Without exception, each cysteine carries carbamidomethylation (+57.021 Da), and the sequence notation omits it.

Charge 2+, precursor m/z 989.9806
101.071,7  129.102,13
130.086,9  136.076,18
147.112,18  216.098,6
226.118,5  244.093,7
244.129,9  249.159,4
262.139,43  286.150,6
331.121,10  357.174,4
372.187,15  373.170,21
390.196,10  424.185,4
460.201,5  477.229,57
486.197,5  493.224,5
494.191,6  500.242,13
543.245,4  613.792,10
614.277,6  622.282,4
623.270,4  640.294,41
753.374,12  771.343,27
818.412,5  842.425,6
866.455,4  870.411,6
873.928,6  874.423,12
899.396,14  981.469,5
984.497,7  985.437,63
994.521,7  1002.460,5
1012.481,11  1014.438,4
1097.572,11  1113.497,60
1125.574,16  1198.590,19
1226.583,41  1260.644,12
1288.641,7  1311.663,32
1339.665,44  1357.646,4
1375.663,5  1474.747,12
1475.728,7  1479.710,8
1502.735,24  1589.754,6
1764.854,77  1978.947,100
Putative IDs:
- VDERPCIDQLLYSQDK, probability 99%
Formula: C84H135N23O30S; Measured neutral mass: 1977.947 Da
Marked peaks: 147.112 y1; 262.139 y2; 390.196 y3; 477.229 y4; 640.294 y5; 753.374 y6; 866.455 y7; 994.521 y8; 1479.710 y12; 818.412 y13++; 1764.854 y14; 500.242 b4; 870.411 b7; 985.437 b8; 493.224 b8++; 1113.497 b9; 1226.583 b10; 613.792 b10++; 1339.665 b11; 1502.735 b12; 1589.754 b13; 129.102 y1-H2O; 130.086 y1-NH3; 244.129 y2-H2O; 372.187 y3-H2O; 373.170 y3-NH3; 460.201 y4-NH3; 622.282 y5-H2O; 623.270 y5-NH3; 873.928 y14-H2O++; 874.423 y14-NH3++; 1198.590 a10; 1311.663 a11; 981.469 precursor-NH3++; 1978.947 precursor; 216.098 int. SQ; 244.093 int. DQ; 286.150 int. ER; 331.121 int. SQD; 357.174 int. IDQ; 486.197 int. PCID; 101.071 Q immonium; 136.076 Y immonium

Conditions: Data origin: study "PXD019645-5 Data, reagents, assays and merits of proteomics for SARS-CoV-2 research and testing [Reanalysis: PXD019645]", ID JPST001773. Cleaved with trypsin. Instrument = Orbitrap Fusion Lumos.